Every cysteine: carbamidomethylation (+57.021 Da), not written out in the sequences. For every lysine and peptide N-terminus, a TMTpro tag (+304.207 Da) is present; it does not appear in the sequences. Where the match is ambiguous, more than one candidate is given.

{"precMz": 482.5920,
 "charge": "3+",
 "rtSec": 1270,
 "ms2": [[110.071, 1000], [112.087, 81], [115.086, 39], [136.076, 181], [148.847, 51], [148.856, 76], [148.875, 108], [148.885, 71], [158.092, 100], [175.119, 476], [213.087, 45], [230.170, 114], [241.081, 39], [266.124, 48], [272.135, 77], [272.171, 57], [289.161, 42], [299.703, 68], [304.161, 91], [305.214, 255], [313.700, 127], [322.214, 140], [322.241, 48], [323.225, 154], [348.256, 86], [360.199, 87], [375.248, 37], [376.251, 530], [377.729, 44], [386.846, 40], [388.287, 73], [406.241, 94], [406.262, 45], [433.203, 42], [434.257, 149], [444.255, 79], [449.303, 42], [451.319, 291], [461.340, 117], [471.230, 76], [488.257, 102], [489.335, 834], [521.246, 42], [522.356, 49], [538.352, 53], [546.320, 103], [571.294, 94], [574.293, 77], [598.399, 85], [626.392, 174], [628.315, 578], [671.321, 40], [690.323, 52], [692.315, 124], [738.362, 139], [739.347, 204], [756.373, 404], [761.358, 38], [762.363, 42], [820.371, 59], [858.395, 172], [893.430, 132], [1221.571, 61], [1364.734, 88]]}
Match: ALHQGM(ox)QANR, probability 99%
Modifications: oxidation on M6 | Formula: C53[13C]7H101N19[15N]2O18S | Calculated monoisotopic mass: 1444.7530 Da | Mass error: +0.8 ppm | Cleavages seen: 9 of 9 | Species: Mus musculus | Precursor neutral mass: 1444.754 Da | Cleavage: one end was not made by the enzyme | Residues the ladder does not order: none
Ions assigned: 175.119 y(1) +R | 289.161 y(2) +N | 360.199 y(3) +A | 488.257 y(4) +Q | 692.315 y(6) +GM(ox) | 820.371 y(7) +Q | 376.251 b(1) +A | 489.335 b(2) +L | 626.392 b(3) +H | 313.700 b(3) 2+ | 377.729 b(4) 2+ +Q | 406.241 b(5) 2+ +G | 158.092 y(1)-NH3 | 272.135 y(2)-NH3 | 471.230 y(4)-NH3 | 571.294 y(5)-CH4SO | 628.315 y(6)-CH4SO | 756.373 y(7)-CH4SO | 893.430 y(8)-CH4SO | 348.256 a(1) | 461.340 a(2) | 598.399 a(3) | 266.124 internal-HQ | 110.071 H immonium | 112.087 R-NH3 immonium | 305.214 whole tag

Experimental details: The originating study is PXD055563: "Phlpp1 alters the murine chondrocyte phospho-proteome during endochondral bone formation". Sample species: Mus musculus. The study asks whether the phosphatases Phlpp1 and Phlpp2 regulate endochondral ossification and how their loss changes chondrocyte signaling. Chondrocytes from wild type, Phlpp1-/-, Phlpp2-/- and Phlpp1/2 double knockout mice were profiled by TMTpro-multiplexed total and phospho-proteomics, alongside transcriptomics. Experimental condition: material: chondrocytes; extract: total protein (unenriched); fraction: 01. The proteins underwent trypsin digestion. The mass spectrometer was Orbitrap Fusion Lumos.